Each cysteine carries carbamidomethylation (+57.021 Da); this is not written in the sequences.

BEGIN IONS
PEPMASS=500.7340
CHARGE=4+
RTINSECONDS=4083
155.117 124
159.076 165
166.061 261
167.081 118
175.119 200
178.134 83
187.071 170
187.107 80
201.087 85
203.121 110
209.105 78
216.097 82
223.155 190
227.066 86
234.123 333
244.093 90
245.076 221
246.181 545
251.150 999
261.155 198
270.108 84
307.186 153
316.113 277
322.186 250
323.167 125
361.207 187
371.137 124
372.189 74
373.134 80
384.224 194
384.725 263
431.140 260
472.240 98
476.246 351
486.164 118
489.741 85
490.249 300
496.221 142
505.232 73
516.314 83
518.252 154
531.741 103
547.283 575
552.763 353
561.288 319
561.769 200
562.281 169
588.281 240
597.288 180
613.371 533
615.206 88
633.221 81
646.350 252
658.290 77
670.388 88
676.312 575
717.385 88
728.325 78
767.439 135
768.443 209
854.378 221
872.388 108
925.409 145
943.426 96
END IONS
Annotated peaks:
246.181,y2 +VK
361.207,y3 +D
490.249,y4 +E
561.288,y5 +A
676.312,y6 +D
251.150,b2 +LH
322.186,b3 +A
489.741,b9++
518.252,b10++ +G
561.769,b11++ +S
597.288,b12++ +A
472.240,y4-H2O
552.763,b11-H2O++
588.281,b12-H2O++
223.155,a2
216.097,internal GSA
316.113,internal DAE
431.140,internal DAED
Interpretation: LHAGVTFHDGSAMDAEDVK (firm, 99%)
Molecular formula: C85H130N24O30S; Monoisotopic mass: 1998.9105 Da; Precursor error: -1.8 ppm; Explained intensity: 42%; Cleavages seen: 11 of 18; Taxon: Ruegeria pomeroyi; Precursor neutral mass: 1998.907 Da
Likely also present: EMQDEFAVASQNK (3+), giving y2 261.155, y4 476.246, y5 547.283, b5 633.221, y6 646.350, y7 717.385

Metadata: The study covers Alteromonas macleodii and Ruegeria pomeroyi DSS-3. Conditions of this sample: strain: DSS-3; material: cells; medium: acetate. Enzymatic digestion was performed using trypsin. Instrument for these spectra: Orbitrap Fusion.